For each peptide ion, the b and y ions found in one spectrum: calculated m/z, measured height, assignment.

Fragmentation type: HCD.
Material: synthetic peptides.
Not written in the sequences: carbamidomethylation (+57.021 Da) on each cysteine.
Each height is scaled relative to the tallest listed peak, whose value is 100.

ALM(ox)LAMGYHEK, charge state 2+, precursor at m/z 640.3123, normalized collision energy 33
147.113 -> 43.8 "y1"
185.128 -> 30.9 "b2"
276.155 -> 13.6 "y2"
332.164 -> 80.7 "b3"
413.214 -> 49.4 "y3"
445.248 -> 11.7 "b4"
516.285 -> 9.1 "b5"
576.278 -> 9.5 "y4"
633.299 -> 46.1 "y5"
764.340 -> 85.1 "y6"
835.377 -> 100.0 "y7"
948.461 -> 94.7 "y8"
1095.496 -> 21.9 "y9"
1133.512 -> 8.0 "b10"

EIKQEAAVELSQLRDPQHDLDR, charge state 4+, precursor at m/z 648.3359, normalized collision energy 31
175.119 -> 63.8 "y1"
243.134 -> 56.9 "b2"
328.162 -> 8.5 "y5++"
403.230 -> 14.2 "y3"
440.717 -> 67.0 "y7++"
499.287 -> 4.5 "b4"
518.257 -> 14.5 "y4"
531.609 -> 12.7 "y13+++"
532.630 -> 7.1 "b14+++"
574.624 -> 36.1 "y14+++"
576.281 -> 14.1 "y9++"
607.646 -> 18.4 "y15+++"
628.330 -> 3.6 "b5"
631.326 -> 48.3 "y16+++"
632.823 -> 24.6 "y10++"
655.005 -> 16.8 "y17+++"
655.316 -> 37.6 "y5"
696.853 -> 9.2 "y11++"
740.369 -> 48.9 "y12++"
783.403 -> 2.5 "y20+++"
796.911 -> 41.5 "y13++"
798.441 -> 24.0 "b14++"
806.075 -> 1.8 "b21+++"
861.432 -> 100.0 "y14++"
869.473 -> 0.8 "b8"
880.427 -> 23.8 "y7"
904.481 -> 21.5 "b16++"
910.966 -> 74.4 "y15++"
946.485 -> 24.5 "y16++"
982.003 -> 30.8 "y17++"
995.454 -> 0.8 "y8"
1046.525 -> 19.9 "y18++"
1094.553 -> 0.7 "b19++"
1110.554 -> 0.6 "y19++"
1151.555 -> 1.1 "y9"

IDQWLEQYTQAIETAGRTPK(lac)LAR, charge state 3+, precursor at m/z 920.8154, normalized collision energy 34
175.119 -> 54.5 "y1"
229.118 -> 21.8 "b2"
357.177 -> 40.4 "b3"
543.256 -> 14.3 "b4"
571.836 -> 11.1 "y10++"
692.899 -> 6.1 "y12++"
792.447 -> 6.5 "y14++"
842.971 -> 30.0 "y15++"
924.502 -> 69.2 "y16++"
988.532 -> 58.3 "y17++"
1053.053 -> 99.4 "y18++"
1109.595 -> 100.0 "y19++"
1202.635 -> 30.8 "y20++"
1266.664 -> 7.2 "y21++"

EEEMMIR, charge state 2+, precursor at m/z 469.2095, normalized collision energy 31
175.119 -> 71.5 "y1"
259.092 -> 12.2 "b2"
275.646 -> 4.2 "y4++"
288.203 -> 67.9 "y2"
340.167 -> 0.5 "y5++"
388.135 -> 2.9 "b3"
419.243 -> 100.0 "y3"
519.176 -> 0.2 "b4"
550.284 -> 70.6 "y4"
650.216 -> 0.3 "b5"
679.327 -> 72.2 "y5"
763.300 -> 0.1 "b6"
808.369 -> 9.4 "y6"